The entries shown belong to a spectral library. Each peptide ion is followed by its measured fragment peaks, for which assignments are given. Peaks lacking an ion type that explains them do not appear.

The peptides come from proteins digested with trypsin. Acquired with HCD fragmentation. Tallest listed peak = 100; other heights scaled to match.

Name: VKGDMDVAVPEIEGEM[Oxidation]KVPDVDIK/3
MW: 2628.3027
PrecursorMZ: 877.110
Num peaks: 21
129.102 100 y1-H2O
130.087 12 y1-NH3
147.113 26 y1
171.113 6 VA internal
227.102 11 PE internal
228.171 11 b2
260.197 31 y2
375.223 6 y3
427.182 8 PDVD internal
474.292 9 y4
646.285 10 b6
686.372 34 y6
745.362 11 b7
785.445 9 y7
816.393 19 b8
825.935 9 y15-CH4SO^2
857.934 19 y15^2
915.462 30 b9
1201.574 6 y22^2
1650.861 8 y15-CH4SO
1714.866 13 y15
Confidence: near certain